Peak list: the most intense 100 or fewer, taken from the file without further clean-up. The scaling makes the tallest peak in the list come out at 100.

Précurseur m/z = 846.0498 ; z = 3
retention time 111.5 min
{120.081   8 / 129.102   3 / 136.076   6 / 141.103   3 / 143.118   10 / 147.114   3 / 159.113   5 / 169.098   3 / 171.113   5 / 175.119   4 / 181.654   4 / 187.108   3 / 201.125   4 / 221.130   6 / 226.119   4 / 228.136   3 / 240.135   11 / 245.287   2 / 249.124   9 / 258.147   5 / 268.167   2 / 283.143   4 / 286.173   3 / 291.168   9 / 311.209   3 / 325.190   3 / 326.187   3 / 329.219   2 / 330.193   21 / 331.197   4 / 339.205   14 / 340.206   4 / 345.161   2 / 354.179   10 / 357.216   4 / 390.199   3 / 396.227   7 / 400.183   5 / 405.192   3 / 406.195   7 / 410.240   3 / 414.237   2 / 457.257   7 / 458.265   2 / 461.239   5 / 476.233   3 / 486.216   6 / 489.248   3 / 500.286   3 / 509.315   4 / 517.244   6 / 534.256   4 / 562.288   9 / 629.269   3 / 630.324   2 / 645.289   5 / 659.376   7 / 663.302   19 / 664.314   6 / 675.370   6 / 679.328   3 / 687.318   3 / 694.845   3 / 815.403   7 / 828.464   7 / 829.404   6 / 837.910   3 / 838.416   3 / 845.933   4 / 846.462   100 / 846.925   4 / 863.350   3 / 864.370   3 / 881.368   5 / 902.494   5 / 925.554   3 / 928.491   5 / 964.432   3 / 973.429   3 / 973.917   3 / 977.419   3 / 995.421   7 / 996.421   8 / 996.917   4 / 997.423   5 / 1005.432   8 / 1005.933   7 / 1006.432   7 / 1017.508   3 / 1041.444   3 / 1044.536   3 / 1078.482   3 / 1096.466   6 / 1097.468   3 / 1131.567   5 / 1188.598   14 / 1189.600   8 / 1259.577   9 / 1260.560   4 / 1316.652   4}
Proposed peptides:
1. GISVVAPAGGAYSM[+15.9949]YTNW[+31.9898]EQDGSK (fairly high)
Modifications: oxidation on M14 and dioxidation on W18; Elemental formula: C109H162N28O40S; Mass error: +2.0 ppm; Bonds covered: 12 of 23; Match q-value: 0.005; Protein: MPT51/MPB51 antigen (mpt51, P9WQN7); Protein positions: 91-114; Taxon: Mycobacterium tuberculosis; Precursor neutral mass: 2535.128 Da; Residues whose order the peaks leave open: G1-I2, V5-A6, P7-Y15, G22-S23
Fragment assignments:
129.102 → y1-H2O
136.076 → Y immonium
143.118 → a2
147.114 → y1
171.113 → b2
226.119 → internal PAG
240.135 → b3-H2O
258.147 → b3
268.167 → internal VAP
283.143 → internal PAGG
291.168 → y3
329.219 → a4
339.205 → b4-H2O
340.206 → b4-H2O isotope
354.179 → internal PAGGA
357.216 → b4
406.195 → y4
509.315 → b6-H2O
517.244 → internal PAGGAY
534.256 → y5
645.289 → y6-H2O
663.302 → y6
863.350 → y7-H2O
881.368 → y7
973.429 → y18-CH4SO++
977.419 → y8-H2O
995.421 → y8
996.421 → y18-H2O++
996.917 → y18-H2O++ isotope
997.423 → y18-H2O++ 2nd isotope
1005.432 → y18++
1005.933 → y18++ isotope
1006.432 → y18++ 2nd isotope
1096.466 → y9
1097.468 → y9 isotope

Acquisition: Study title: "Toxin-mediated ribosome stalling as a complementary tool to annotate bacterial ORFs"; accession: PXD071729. This one is from Mycobacterium tuberculosis H37Rv. Proteolysis was carried out with trypsin. Acquired on Orbitrap Eclipse.